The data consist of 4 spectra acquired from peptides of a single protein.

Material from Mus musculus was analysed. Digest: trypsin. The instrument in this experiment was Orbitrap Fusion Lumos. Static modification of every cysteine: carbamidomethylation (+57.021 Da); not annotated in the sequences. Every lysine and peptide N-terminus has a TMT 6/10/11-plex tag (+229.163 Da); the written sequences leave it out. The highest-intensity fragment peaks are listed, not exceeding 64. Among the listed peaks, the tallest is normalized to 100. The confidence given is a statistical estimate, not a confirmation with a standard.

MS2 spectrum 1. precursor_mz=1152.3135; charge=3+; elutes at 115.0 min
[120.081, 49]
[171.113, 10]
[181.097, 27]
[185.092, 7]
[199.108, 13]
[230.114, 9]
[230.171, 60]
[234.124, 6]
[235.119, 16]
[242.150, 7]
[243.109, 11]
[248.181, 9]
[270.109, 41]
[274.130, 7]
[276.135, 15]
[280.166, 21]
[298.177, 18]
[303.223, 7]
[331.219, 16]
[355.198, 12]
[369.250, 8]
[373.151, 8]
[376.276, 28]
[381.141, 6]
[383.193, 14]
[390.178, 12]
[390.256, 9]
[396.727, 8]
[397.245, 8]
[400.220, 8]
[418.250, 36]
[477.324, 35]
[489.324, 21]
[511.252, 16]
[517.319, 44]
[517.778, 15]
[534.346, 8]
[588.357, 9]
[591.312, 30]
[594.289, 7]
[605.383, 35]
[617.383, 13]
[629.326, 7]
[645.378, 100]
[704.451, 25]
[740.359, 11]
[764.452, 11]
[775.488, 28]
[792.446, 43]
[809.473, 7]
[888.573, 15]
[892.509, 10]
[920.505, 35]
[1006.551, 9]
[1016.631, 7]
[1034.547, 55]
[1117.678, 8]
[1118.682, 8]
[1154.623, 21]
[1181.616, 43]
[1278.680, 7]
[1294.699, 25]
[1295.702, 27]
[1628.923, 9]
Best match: TSVQFQNFLPTVVHPGDLQTQLAVQTK (high)
Peak annotations: y1 = 376.276; y2 = 477.324; y3 = 605.383; y4 = 704.451; y5 = 775.488; y6 = 888.573; y7 = 1016.631; y8 = 1117.678; b1 = 331.219; b2 = 418.250; b3 = 517.319; b4 = 645.378; b5 = 792.446; b6 = 920.505; b7 = 1034.547; b8 = 1181.616; b9 = 1294.699; y3-NH3 = 588.357; a1 = 303.223; a2 = 390.256; a3 = 489.324; a4 = 617.383; a5 = 764.452; a6 = 892.509; a7 = 1006.551; internal AV = 171.113; internal PT-H2O = 181.097; internal PT = 199.108; internal QT = 230.114; internal HP = 235.119; internal LQ = 242.150; internal QN = 243.109; internal PGD = 270.109; internal QF = 276.135; internal PTV-H2O = 280.166; internal PTV = 298.177; internal PGDL = 383.193; internal FQN = 390.178; internal PTVV = 397.245; internal AVQT = 400.220; internal PGDLQ = 511.252; imm F = 120.081; tag ion = 230.171; y8 isotope = 1118.682; b9 isotope = 1295.702

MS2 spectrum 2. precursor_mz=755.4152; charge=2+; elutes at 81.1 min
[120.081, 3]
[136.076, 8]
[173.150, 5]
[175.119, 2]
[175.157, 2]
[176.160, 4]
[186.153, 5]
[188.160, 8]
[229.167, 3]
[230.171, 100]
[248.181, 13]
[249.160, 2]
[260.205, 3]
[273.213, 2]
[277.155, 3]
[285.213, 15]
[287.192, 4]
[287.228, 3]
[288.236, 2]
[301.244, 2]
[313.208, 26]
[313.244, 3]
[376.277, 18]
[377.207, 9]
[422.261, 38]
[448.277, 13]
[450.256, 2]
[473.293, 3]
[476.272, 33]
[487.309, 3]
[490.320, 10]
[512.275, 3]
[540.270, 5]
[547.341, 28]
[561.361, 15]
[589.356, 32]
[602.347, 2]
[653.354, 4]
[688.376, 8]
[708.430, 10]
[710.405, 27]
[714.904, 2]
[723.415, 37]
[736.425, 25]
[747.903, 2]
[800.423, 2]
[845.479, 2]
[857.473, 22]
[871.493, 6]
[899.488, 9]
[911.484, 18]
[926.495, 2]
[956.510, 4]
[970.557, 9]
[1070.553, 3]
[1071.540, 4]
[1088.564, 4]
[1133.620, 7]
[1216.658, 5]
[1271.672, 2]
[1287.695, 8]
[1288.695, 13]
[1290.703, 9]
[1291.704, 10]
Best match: M(+15.99)YLFYGNK (high)
Peak annotations: y1 = 376.277; y2 = 490.320; y3 = 547.341; y4 = 710.405; y5 = 857.473; y6 = 970.557; y7 = 1133.620; b1 = 377.207; b2 = 540.270; b3 = 653.354; b4 = 800.423; y2-NH3 = 473.293; b2-CH4SO = 476.272; b3-CH4SO = 589.356; b4-CH4SO = 736.425; b5-CH4SO = 899.488; b6-CH4SO = 956.510; b7-CH4SO = 1070.553; a2 = 512.275; precursor-CH4SO^2 = 723.415; imm F = 120.081; imm Y = 136.076; tag ion = 230.171

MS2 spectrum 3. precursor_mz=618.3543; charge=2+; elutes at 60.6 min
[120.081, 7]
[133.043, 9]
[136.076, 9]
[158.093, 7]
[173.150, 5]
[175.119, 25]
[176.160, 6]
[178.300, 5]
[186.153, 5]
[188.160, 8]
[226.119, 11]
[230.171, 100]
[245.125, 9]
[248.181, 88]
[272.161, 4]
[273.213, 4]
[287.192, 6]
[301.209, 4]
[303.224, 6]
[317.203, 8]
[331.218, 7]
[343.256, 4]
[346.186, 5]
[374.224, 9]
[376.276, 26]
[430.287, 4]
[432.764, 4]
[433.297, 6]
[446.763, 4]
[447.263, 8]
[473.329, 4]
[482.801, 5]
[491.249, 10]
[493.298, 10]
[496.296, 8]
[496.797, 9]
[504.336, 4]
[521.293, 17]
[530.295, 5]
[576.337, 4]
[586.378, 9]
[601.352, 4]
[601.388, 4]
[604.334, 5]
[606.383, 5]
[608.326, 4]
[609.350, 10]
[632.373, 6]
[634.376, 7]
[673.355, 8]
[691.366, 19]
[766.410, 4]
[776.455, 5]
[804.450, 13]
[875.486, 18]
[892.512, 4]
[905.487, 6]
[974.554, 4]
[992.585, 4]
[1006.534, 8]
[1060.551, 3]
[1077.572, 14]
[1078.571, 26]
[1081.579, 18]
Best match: TCISLAVSR (high)
Peak annotations: y1 = 175.119; y6 = 632.373; y8 = 905.487; b1 = 331.218; b2 = 491.249; b3 = 604.334; b4 = 691.366; b5 = 804.450; b6 = 875.486; b7 = 974.554; y1-NH3 = 158.093; y2-NH3 = 245.125; b4-H2O = 673.355; a1 = 303.224; a3 = 576.337; a5 = 776.455; precursor-H2O^2 = 609.350; internal SLA = 272.161; imm C(cam) = 133.043; tag ion = 230.171

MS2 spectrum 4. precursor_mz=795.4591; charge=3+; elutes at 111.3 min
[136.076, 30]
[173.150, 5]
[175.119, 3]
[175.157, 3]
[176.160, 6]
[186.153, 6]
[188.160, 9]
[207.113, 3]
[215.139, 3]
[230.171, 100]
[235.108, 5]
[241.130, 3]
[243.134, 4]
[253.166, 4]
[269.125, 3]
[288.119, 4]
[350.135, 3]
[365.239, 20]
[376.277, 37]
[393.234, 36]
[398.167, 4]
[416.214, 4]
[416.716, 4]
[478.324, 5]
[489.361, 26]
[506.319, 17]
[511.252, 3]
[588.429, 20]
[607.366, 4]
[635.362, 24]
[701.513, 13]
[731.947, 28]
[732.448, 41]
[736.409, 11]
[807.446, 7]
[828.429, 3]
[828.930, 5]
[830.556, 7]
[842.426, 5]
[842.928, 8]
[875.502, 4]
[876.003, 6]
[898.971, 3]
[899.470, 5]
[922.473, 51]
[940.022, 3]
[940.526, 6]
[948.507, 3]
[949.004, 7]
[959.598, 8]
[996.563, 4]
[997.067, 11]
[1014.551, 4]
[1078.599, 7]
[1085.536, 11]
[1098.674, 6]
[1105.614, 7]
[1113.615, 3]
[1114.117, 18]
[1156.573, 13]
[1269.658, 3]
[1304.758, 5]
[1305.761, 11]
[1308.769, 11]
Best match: YLETADYAIREEIVLK (high)
Peak annotations: y1 = 376.277; y2 = 489.361; y3 = 588.429; y4 = 701.513; y5 = 830.556; y6 = 959.598; y10^2 = 731.947; y13^2 = 875.502; y14^2 = 940.022; y15^2 = 996.563; b1 = 393.234; b2 = 506.319; b3 = 635.362; b4 = 736.409; b5 = 807.446; b6 = 922.473; b7 = 1085.536; b8 = 1156.573; b9 = 1269.658; b12^2 = 842.426; b13^2 = 898.971; b14^2 = 948.507; y7-NH3 = 1098.674; a1 = 365.239; a2 = 478.324; a3 = 607.366; internal YA-CO = 207.113; internal LE-CO = 215.139; internal YA = 235.108; internal LE = 243.134; internal TAD = 288.119; internal ADY = 350.135; imm Y = 136.076; tag ion = 230.171; y10^2 isotope = 732.448; b12^2 isotope = 842.928; y13^2 isotope = 876.003; b13^2 isotope = 899.470

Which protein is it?
AP-2 complex subunit alpha-1 (Ap2a1, P17426).

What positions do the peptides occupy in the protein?
TCISLAVSR (224-232), YLETADYAIREEIVLK (412-427), MYLFYGNK (776-783), TSVQFQNFLPTVVHPGDLQTQLAVQTK (784-810).

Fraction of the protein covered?
The peptides cover 60 of the 977 residues, i.e. 6%.